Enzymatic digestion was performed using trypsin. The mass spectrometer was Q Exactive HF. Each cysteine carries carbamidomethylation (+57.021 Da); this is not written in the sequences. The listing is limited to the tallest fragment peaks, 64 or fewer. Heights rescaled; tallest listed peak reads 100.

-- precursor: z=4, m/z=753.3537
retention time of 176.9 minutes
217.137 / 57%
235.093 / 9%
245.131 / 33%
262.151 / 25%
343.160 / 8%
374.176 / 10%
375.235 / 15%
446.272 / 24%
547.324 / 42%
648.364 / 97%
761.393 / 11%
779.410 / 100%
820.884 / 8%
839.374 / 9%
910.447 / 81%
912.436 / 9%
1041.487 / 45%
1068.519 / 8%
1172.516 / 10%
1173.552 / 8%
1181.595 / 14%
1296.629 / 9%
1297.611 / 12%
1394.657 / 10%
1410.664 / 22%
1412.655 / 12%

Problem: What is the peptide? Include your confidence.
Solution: IMEAEIIHMIDNIDAEMMMMTTALSR 0.99

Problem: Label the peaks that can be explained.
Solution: [(262.151, "y(2)"), (375.235, "y(3)"), (446.272, "y(4)"), (547.324, "y(5)"), (648.364, "y(6)"), (779.410, "y(7)"), (910.447, "y(8)"), (1041.487, "y(9)"), (1172.516, "y(10)"), (245.131, "b(2)"), (374.176, "b(3)"), (1068.519, "b(9)"), (1181.595, "b(10)"), (1296.629, "b(11)"), (1410.664, "b(12)"), (761.393, "y(7)-18"), (217.137, "a(2)"), (343.160, "internal-IDN")]

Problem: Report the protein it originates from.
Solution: 3'-5' exoribonuclease YhaM family protein (IGS65_006085, A0AAX1K0H1), residues 264 to 289.

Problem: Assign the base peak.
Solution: The peak at m/z 779.410 is y(7): the last 7 residues (MTTALSR), charge 1+.